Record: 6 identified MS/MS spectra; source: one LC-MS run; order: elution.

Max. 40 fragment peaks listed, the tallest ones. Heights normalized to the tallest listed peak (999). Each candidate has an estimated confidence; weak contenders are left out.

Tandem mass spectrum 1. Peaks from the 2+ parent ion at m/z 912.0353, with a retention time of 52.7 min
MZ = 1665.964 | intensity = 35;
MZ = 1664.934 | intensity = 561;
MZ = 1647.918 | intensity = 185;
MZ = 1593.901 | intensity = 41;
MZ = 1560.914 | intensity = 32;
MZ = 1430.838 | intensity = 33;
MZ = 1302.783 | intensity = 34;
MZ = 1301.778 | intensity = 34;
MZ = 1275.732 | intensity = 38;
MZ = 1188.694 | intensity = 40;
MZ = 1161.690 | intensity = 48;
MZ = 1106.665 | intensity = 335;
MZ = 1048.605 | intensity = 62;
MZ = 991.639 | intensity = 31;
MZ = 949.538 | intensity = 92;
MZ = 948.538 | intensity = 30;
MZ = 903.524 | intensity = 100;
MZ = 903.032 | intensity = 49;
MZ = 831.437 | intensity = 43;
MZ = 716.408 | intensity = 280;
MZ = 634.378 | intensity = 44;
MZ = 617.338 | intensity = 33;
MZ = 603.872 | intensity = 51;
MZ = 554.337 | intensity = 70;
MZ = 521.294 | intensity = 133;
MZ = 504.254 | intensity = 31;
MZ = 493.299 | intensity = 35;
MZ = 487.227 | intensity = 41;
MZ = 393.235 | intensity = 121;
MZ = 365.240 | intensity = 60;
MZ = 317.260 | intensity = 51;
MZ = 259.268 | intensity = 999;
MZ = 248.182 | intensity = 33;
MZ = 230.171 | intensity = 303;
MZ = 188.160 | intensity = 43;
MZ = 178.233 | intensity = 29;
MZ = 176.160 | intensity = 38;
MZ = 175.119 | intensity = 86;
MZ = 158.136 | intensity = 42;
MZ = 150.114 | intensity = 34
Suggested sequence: (+229.16)-YQIK(+229.16)DVINQSR selected as M+1
Est. probability: 99%
Other contenders: none close
Backbone bonds with an ion: 9 of 10
Fragment matches:
MZ = 1665.964 | intensity = 35 | label = ?;
MZ = 1664.934 | intensity = 561 | label = ?;
MZ = 1647.918 | intensity = 185 | label = ?;
MZ = 1593.901 | intensity = 41 | label = ?;
MZ = 1560.914 | intensity = 32 | label = b9;
MZ = 1430.838 | intensity = 33 | label = ?;
MZ = 1302.783 | intensity = 34 | label = y9 iso1;
MZ = 1301.778 | intensity = 34 | label = y9;
MZ = 1275.732 | intensity = 38 | label = ?;
MZ = 1188.694 | intensity = 40 | label = y8;
MZ = 1161.690 | intensity = 48 | label = ?;
MZ = 1106.665 | intensity = 335 | label = b5;
MZ = 1048.605 | intensity = 62 | label = ?;
MZ = 991.639 | intensity = 31 | label = b4;
MZ = 949.538 | intensity = 92 | label = ?;
MZ = 948.538 | intensity = 30 | label = ?;
MZ = 903.524 | intensity = 100 | label = ?;
MZ = 903.032 | intensity = 49 | label = ?;
MZ = 831.437 | intensity = 43 | label = y7;
MZ = 716.408 | intensity = 280 | label = y6;
MZ = 634.378 | intensity = 44 | label = b3;
MZ = 617.338 | intensity = 33 | label = y5;
MZ = 603.872 | intensity = 51 | label = ?;
MZ = 554.337 | intensity = 70 | label = ?;
MZ = 521.294 | intensity = 133 | label = b2;
MZ = 504.254 | intensity = 31 | label = y4;
MZ = 493.299 | intensity = 35 | label = a2;
MZ = 487.227 | intensity = 41 | label = y4-NH3;
MZ = 393.235 | intensity = 121 | label = b1;
MZ = 365.240 | intensity = 60 | label = a1;
MZ = 317.260 | intensity = 51 | label = ?;
MZ = 259.268 | intensity = 999 | label = ?;
MZ = 248.182 | intensity = 33 | label = ?;
MZ = 230.171 | intensity = 303 | label = whole tag;
MZ = 188.160 | intensity = 43 | label = ?;
MZ = 178.233 | intensity = 29 | label = ?;
MZ = 176.160 | intensity = 38 | label = ?;
MZ = 175.119 | intensity = 86 | label = y1;
MZ = 158.136 | intensity = 42 | label = ?;
MZ = 150.114 | intensity = 34 | label = ?

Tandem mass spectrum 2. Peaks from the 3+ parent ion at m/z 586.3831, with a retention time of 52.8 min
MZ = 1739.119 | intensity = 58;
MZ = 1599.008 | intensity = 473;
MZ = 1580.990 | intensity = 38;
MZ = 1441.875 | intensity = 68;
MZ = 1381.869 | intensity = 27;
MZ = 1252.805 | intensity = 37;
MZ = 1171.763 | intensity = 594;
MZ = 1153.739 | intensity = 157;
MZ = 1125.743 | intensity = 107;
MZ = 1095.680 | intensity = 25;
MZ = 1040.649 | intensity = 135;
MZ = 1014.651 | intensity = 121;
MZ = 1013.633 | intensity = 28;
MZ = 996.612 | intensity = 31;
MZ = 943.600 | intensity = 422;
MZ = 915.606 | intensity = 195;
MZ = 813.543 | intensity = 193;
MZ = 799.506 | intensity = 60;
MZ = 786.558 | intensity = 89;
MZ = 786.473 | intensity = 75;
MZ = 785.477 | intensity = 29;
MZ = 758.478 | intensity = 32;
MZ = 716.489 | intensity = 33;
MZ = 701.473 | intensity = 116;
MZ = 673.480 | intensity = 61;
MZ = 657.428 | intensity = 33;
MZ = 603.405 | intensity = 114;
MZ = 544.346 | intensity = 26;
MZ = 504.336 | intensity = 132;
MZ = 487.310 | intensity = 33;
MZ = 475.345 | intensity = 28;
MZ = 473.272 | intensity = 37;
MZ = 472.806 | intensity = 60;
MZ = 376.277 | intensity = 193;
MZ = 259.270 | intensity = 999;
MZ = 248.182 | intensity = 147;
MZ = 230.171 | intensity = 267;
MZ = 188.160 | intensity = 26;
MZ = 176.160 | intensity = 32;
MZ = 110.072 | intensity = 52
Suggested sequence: (+229.16)-NK(+229.16)LEPLVQK(+229.16) selected as M+1
Est. probability: 99%
Other contenders: none close
Backbone bonds with an ion: 6 of 8
Fragment matches:
MZ = 1739.119 | intensity = 58 | label = ?;
MZ = 1599.008 | intensity = 473 | label = ?;
MZ = 1580.990 | intensity = 38 | label = ?;
MZ = 1441.875 | intensity = 68 | label = ?;
MZ = 1381.869 | intensity = 27 | label = ?;
MZ = 1252.805 | intensity = 37 | label = b7;
MZ = 1171.763 | intensity = 594 | label = ?;
MZ = 1153.739 | intensity = 157 | label = b6;
MZ = 1125.743 | intensity = 107 | label = a6;
MZ = 1095.680 | intensity = 25 | label = ?;
MZ = 1040.649 | intensity = 135 | label = b5;
MZ = 1014.651 | intensity = 121 | label = ?;
MZ = 1013.633 | intensity = 28 | label = ?;
MZ = 996.612 | intensity = 31 | label = ?;
MZ = 943.600 | intensity = 422 | label = b4;
MZ = 915.606 | intensity = 195 | label = a4;
MZ = 813.543 | intensity = 193 | label = y5;
MZ = 799.506 | intensity = 60 | label = ?;
MZ = 786.558 | intensity = 89 | label = a3;
MZ = 786.473 | intensity = 75 | label = ?;
MZ = 785.477 | intensity = 29 | label = ?;
MZ = 758.478 | intensity = 32 | label = ?;
MZ = 716.489 | intensity = 33 | label = y4;
MZ = 701.473 | intensity = 116 | label = b2;
MZ = 673.480 | intensity = 61 | label = a2;
MZ = 657.428 | intensity = 33 | label = ?;
MZ = 603.405 | intensity = 114 | label = y3;
MZ = 544.346 | intensity = 26 | label = ?;
MZ = 504.336 | intensity = 132 | label = y2;
MZ = 487.310 | intensity = 33 | label = y2-NH3;
MZ = 475.345 | intensity = 28 | label = ?;
MZ = 473.272 | intensity = 37 | label = ?;
MZ = 472.806 | intensity = 60 | label = ?;
MZ = 376.277 | intensity = 193 | label = y1;
MZ = 259.270 | intensity = 999 | label = ?;
MZ = 248.182 | intensity = 147 | label = ?;
MZ = 230.171 | intensity = 267 | label = whole tag;
MZ = 188.160 | intensity = 26 | label = ?;
MZ = 176.160 | intensity = 32 | label = ?;
MZ = 110.072 | intensity = 52 | label = ?

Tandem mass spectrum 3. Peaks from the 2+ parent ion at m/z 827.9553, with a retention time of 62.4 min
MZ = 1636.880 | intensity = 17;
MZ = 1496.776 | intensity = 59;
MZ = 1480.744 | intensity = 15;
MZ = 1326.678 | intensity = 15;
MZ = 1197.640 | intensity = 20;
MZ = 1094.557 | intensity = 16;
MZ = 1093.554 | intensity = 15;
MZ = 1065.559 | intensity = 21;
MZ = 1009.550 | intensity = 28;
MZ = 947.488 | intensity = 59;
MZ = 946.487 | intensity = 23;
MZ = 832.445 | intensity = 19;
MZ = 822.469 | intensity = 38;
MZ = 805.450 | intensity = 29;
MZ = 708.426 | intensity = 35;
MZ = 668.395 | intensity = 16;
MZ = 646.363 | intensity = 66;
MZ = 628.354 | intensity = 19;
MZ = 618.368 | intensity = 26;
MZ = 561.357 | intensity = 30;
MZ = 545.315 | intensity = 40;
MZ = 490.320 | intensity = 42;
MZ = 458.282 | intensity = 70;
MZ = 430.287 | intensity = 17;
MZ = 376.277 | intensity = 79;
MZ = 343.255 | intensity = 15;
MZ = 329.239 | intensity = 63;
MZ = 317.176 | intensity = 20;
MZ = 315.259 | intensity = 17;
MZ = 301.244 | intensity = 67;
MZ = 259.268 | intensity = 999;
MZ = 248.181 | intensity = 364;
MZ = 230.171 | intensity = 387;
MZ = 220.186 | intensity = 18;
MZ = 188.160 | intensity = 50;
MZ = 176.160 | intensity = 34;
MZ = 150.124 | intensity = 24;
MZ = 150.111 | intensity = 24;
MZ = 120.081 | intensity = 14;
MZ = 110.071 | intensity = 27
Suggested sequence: (+229.16)-VESTWNFANK(+229.16) selected as M+1
Est. probability: 99%
Other contenders: none close
Backbone bonds with an ion: 9 of 9
Fragment matches:
MZ = 1636.880 | intensity = 17 | label = ?;
MZ = 1496.776 | intensity = 59 | label = ?;
MZ = 1480.744 | intensity = 15 | label = ?;
MZ = 1326.678 | intensity = 15 | label = ?;
MZ = 1197.640 | intensity = 20 | label = ?;
MZ = 1094.557 | intensity = 16 | label = b7 iso1;
MZ = 1093.554 | intensity = 15 | label = b7;
MZ = 1065.559 | intensity = 21 | label = a7;
MZ = 1009.550 | intensity = 28 | label = ?;
MZ = 947.488 | intensity = 59 | label = b6 iso1;
MZ = 946.487 | intensity = 23 | label = b6;
MZ = 832.445 | intensity = 19 | label = b5;
MZ = 822.469 | intensity = 38 | label = y5;
MZ = 805.450 | intensity = 29 | label = y5-NH3;
MZ = 708.426 | intensity = 35 | label = y4;
MZ = 668.395 | intensity = 16 | label = ?;
MZ = 646.363 | intensity = 66 | label = b4;
MZ = 628.354 | intensity = 19 | label = b4-H2O;
MZ = 618.368 | intensity = 26 | label = a4;
MZ = 561.357 | intensity = 30 | label = y3;
MZ = 545.315 | intensity = 40 | label = b3;
MZ = 490.320 | intensity = 42 | label = y2;
MZ = 458.282 | intensity = 70 | label = b2;
MZ = 430.287 | intensity = 17 | label = a2;
MZ = 376.277 | intensity = 79 | label = y1;
MZ = 343.255 | intensity = 15 | label = ?;
MZ = 329.239 | intensity = 63 | label = b1;
MZ = 317.176 | intensity = 20 | label = ?;
MZ = 315.259 | intensity = 17 | label = ?;
MZ = 301.244 | intensity = 67 | label = a1;
MZ = 259.268 | intensity = 999 | label = ?;
MZ = 248.181 | intensity = 364 | label = ?;
MZ = 230.171 | intensity = 387 | label = whole tag;
MZ = 220.186 | intensity = 18 | label = ?;
MZ = 188.160 | intensity = 50 | label = ?;
MZ = 176.160 | intensity = 34 | label = ?;
MZ = 150.124 | intensity = 24 | label = ?;
MZ = 150.111 | intensity = 24 | label = ?;
MZ = 120.081 | intensity = 14 | label = imm(F);
MZ = 110.071 | intensity = 27 | label = ?

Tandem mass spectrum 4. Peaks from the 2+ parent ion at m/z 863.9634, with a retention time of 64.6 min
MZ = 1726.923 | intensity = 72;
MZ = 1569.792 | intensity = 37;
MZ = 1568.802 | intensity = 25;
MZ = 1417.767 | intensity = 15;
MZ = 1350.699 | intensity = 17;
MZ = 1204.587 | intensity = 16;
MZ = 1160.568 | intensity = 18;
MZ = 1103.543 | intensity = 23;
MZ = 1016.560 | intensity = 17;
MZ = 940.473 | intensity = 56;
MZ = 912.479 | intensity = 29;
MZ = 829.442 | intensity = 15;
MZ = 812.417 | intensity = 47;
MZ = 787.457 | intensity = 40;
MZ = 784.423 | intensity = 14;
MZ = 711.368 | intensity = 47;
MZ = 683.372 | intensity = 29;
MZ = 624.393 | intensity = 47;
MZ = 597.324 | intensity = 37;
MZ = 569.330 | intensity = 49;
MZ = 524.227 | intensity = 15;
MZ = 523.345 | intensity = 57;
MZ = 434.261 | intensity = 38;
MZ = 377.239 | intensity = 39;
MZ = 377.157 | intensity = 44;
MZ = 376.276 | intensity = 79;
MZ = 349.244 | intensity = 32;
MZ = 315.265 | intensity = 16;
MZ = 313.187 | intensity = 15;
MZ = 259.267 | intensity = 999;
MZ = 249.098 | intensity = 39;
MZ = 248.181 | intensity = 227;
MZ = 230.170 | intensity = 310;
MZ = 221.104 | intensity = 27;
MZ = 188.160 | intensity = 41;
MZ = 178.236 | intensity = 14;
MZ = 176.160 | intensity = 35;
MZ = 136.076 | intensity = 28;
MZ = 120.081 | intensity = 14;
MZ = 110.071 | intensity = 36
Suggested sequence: (+229.16)-FGYNTQYTFK(+229.16)
Est. probability: 99%
Other contenders: none close
Backbone bonds with an ion: 9 of 9
Fragment matches:
MZ = 1726.923 | intensity = 72 | label = precursor;
MZ = 1569.792 | intensity = 37 | label = ?;
MZ = 1568.802 | intensity = 25 | label = ?;
MZ = 1417.767 | intensity = 15 | label = ?;
MZ = 1350.699 | intensity = 17 | label = y9;
MZ = 1204.587 | intensity = 16 | label = b8;
MZ = 1160.568 | intensity = 18 | label = ?;
MZ = 1103.543 | intensity = 23 | label = b7;
MZ = 1016.560 | intensity = 17 | label = y6;
MZ = 940.473 | intensity = 56 | label = b6;
MZ = 912.479 | intensity = 29 | label = a6;
MZ = 829.442 | intensity = 15 | label = ?;
MZ = 812.417 | intensity = 47 | label = b5;
MZ = 787.457 | intensity = 40 | label = y4;
MZ = 784.423 | intensity = 14 | label = a5;
MZ = 711.368 | intensity = 47 | label = b4;
MZ = 683.372 | intensity = 29 | label = a4;
MZ = 624.393 | intensity = 47 | label = y3;
MZ = 597.324 | intensity = 37 | label = b3;
MZ = 569.330 | intensity = 49 | label = a3;
MZ = 524.227 | intensity = 15 | label = ?;
MZ = 523.345 | intensity = 57 | label = y2;
MZ = 434.261 | intensity = 38 | label = b2;
MZ = 377.239 | intensity = 39 | label = b1;
MZ = 377.157 | intensity = 44 | label = ?;
MZ = 376.276 | intensity = 79 | label = y1;
MZ = 349.244 | intensity = 32 | label = a1;
MZ = 315.265 | intensity = 16 | label = ?;
MZ = 313.187 | intensity = 15 | label = ?;
MZ = 259.267 | intensity = 999 | label = ?;
MZ = 249.098 | intensity = 39 | label = ?;
MZ = 248.181 | intensity = 227 | label = ?;
MZ = 230.170 | intensity = 310 | label = whole tag;
MZ = 221.104 | intensity = 27 | label = ?;
MZ = 188.160 | intensity = 41 | label = ?;
MZ = 178.236 | intensity = 14 | label = ?;
MZ = 176.160 | intensity = 35 | label = ?;
MZ = 136.076 | intensity = 28 | label = imm(Y);
MZ = 120.081 | intensity = 14 | label = imm(F);
MZ = 110.071 | intensity = 36 | label = ?

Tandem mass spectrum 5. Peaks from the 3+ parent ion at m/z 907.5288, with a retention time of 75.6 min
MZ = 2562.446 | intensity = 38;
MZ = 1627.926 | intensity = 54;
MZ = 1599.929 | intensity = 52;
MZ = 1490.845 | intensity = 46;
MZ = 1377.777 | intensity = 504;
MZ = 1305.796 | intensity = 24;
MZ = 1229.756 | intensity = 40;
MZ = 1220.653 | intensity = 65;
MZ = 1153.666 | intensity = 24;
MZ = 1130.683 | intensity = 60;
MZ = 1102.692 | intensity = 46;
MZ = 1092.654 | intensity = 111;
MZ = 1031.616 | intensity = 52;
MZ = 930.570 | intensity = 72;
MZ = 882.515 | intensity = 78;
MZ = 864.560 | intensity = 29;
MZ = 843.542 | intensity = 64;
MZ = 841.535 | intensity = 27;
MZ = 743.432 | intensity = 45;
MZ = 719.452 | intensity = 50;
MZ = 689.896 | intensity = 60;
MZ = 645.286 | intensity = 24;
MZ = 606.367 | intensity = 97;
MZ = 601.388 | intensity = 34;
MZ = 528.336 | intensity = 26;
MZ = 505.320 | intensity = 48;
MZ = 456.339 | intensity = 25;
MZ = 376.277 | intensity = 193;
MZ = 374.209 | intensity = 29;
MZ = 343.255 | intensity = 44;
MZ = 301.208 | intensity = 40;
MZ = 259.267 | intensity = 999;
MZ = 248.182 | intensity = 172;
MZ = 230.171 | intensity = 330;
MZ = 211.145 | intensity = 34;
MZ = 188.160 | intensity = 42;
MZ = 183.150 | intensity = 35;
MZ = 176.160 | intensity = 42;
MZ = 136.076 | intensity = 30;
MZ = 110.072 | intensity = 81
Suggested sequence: (+229.16)-ALNTEK(+229.16)FDIHPIYITEK(+229.16) selected as M+1
Est. probability: 99%
Other contenders: none close
Backbone bonds with an ion: 9 of 16
Fragment matches:
MZ = 2562.446 | intensity = 38 | label = ?;
MZ = 1627.926 | intensity = 54 | label = b10;
MZ = 1599.929 | intensity = 52 | label = a10;
MZ = 1490.845 | intensity = 46 | label = ?;
MZ = 1377.777 | intensity = 504 | label = b8;
MZ = 1305.796 | intensity = 24 | label = ?;
MZ = 1229.756 | intensity = 40 | label = ?;
MZ = 1220.653 | intensity = 65 | label = ?;
MZ = 1153.666 | intensity = 24 | label = ?;
MZ = 1130.683 | intensity = 60 | label = ?;
MZ = 1102.692 | intensity = 46 | label = ?;
MZ = 1092.654 | intensity = 111 | label = y7;
MZ = 1031.616 | intensity = 52 | label = ?;
MZ = 930.570 | intensity = 72 | label = ?;
MZ = 882.515 | intensity = 78 | label = y5;
MZ = 864.560 | intensity = 29 | label = ?;
MZ = 843.542 | intensity = 64 | label = ?;
MZ = 841.535 | intensity = 27 | label = ?;
MZ = 743.432 | intensity = 45 | label = ?;
MZ = 719.452 | intensity = 50 | label = y4;
MZ = 689.896 | intensity = 60 | label = ?;
MZ = 645.286 | intensity = 24 | label = ?;
MZ = 606.367 | intensity = 97 | label = y3;
MZ = 601.388 | intensity = 34 | label = ?;
MZ = 528.336 | intensity = 26 | label = b3;
MZ = 505.320 | intensity = 48 | label = y2;
MZ = 456.339 | intensity = 25 | label = ?;
MZ = 376.277 | intensity = 193 | label = y1;
MZ = 374.209 | intensity = 29 | label = PIY internal;
MZ = 343.255 | intensity = 44 | label = ?;
MZ = 301.208 | intensity = 40 | label = b1;
MZ = 259.267 | intensity = 999 | label = ?;
MZ = 248.182 | intensity = 172 | label = ?;
MZ = 230.171 | intensity = 330 | label = whole tag;
MZ = 211.145 | intensity = 34 | label = ?;
MZ = 188.160 | intensity = 42 | label = ?;
MZ = 183.150 | intensity = 35 | label = ?;
MZ = 176.160 | intensity = 42 | label = ?;
MZ = 136.076 | intensity = 30 | label = imm(Y);
MZ = 110.072 | intensity = 81 | label = imm(H)

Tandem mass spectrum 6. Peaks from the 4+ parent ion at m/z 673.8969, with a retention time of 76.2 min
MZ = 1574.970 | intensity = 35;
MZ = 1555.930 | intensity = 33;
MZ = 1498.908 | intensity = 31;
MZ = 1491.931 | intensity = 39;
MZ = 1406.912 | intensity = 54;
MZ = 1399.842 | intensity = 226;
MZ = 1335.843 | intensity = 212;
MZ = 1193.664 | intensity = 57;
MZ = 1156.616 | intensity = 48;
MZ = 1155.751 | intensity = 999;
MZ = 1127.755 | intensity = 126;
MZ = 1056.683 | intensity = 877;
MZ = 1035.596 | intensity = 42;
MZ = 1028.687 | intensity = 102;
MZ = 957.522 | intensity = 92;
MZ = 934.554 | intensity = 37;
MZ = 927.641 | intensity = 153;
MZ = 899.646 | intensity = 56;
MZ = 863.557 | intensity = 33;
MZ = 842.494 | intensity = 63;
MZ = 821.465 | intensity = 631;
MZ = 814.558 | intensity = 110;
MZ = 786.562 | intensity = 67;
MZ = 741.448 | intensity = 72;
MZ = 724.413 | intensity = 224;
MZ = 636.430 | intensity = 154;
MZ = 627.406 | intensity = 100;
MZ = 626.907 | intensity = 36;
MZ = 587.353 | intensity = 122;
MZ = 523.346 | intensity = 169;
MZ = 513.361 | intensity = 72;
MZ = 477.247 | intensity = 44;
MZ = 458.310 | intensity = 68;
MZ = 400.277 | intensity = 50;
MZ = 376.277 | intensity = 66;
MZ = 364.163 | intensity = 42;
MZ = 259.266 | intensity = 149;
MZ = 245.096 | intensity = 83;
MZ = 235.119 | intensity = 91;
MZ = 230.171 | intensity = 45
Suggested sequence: (+229.16)-K(+229.16)NLIEVPM(+15.99)VGTTIPHEIIGR selected as M+1
Est. probability: 99%
Other contenders: none close
Backbone bonds with an ion: 14 of 19
Fragment matches:
MZ = 1574.970 | intensity = 35 | label = ?;
MZ = 1555.930 | intensity = 33 | label = b10;
MZ = 1498.908 | intensity = 31 | label = b9;
MZ = 1491.931 | intensity = 39 | label = b10-CH4SO;
MZ = 1406.912 | intensity = 54 | label = ?;
MZ = 1399.842 | intensity = 226 | label = b8;
MZ = 1335.843 | intensity = 212 | label = b8-CH4SO;
MZ = 1193.664 | intensity = 57 | label = y11;
MZ = 1156.616 | intensity = 48 | label = ?;
MZ = 1155.751 | intensity = 999 | label = b6;
MZ = 1127.755 | intensity = 126 | label = a6;
MZ = 1056.683 | intensity = 877 | label = b5;
MZ = 1035.596 | intensity = 42 | label = y9;
MZ = 1028.687 | intensity = 102 | label = a5;
MZ = 957.522 | intensity = 92 | label = ?;
MZ = 934.554 | intensity = 37 | label = y8;
MZ = 927.641 | intensity = 153 | label = b4;
MZ = 899.646 | intensity = 56 | label = a4;
MZ = 863.557 | intensity = 33 | label = ?;
MZ = 842.494 | intensity = 63 | label = ?;
MZ = 821.465 | intensity = 631 | label = y7;
MZ = 814.558 | intensity = 110 | label = b3;
MZ = 786.562 | intensity = 67 | label = a3;
MZ = 741.448 | intensity = 72 | label = b9-NH3²⁺;
MZ = 724.413 | intensity = 224 | label = y6;
MZ = 636.430 | intensity = 154 | label = ?;
MZ = 627.406 | intensity = 100 | label = b7²⁺ iso1;
MZ = 626.907 | intensity = 36 | label = b7²⁺;
MZ = 587.353 | intensity = 122 | label = y5;
MZ = 523.346 | intensity = 169 | label = ?;
MZ = 513.361 | intensity = 72 | label = ?;
MZ = 477.247 | intensity = 44 | label = IPHE internal;
MZ = 458.310 | intensity = 68 | label = y4;
MZ = 400.277 | intensity = 50 | label = ?;
MZ = 376.277 | intensity = 66 | label = ?;
MZ = 364.163 | intensity = 42 | label = PHE internal;
MZ = 259.266 | intensity = 149 | label = ?;
MZ = 245.096 | intensity = 83 | label = PM(+15.99) internal;
MZ = 235.119 | intensity = 91 | label = PH internal;
MZ = 230.171 | intensity = 45 | label = whole tag

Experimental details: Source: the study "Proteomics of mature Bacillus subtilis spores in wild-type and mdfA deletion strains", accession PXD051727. The origin of the sample is Bacillus subtilis PY79. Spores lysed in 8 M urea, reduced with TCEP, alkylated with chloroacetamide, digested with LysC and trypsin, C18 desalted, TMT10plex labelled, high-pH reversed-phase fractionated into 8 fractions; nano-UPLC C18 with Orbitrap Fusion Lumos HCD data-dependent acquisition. The sample: strain: PY79; material: mature spores; extract: high pH reversed-phase peptide fraction; fraction: 6. Proteins were cut into peptides with trypsin.